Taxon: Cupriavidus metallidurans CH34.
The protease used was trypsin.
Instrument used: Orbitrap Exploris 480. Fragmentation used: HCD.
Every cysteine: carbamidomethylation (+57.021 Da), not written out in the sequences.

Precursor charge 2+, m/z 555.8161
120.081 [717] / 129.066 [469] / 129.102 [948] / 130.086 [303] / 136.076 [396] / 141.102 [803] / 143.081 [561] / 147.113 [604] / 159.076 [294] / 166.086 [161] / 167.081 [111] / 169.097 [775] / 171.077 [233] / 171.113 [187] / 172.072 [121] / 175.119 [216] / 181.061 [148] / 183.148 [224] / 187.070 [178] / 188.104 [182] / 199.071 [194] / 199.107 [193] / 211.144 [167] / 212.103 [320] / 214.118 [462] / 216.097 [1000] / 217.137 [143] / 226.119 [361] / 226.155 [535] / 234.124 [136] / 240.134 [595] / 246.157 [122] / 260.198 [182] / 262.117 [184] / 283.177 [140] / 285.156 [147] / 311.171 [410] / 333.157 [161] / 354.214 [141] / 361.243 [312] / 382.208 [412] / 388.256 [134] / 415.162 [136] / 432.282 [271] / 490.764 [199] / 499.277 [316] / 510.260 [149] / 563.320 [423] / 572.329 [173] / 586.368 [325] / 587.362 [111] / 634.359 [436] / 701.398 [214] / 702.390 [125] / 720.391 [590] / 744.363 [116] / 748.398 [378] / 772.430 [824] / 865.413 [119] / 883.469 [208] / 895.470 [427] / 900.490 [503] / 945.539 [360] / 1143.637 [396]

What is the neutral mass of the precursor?
That works out to 1109.618 Da: (m/z − 1.00728) × 2.

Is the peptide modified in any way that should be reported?
Nope.

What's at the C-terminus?
Arginine, i.e. R.

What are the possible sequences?
LPQADALINR
Confidence in the match: 0.99

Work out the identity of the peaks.
y1 at 175.119 | a2 at 183.148 | b2 at 211.144 | y9-NH3++ at 490.764 | y9++ at 499.277 | y5 at 586.368 | y6 at 701.398 | y7 at 772.430 | y8-NH3 at 883.469 | y8 at 900.490
Apparently also in the isolation window: TNFNAMATLK/2 at m/z 555.78, with y1 at 147.113 | b2 at 216.097 | y2 at 260.198 | y3 at 361.243 | y4 at 432.282 | y5 at 563.320 | y6 at 634.359 | y7 at 748.398 | y8 at 895.470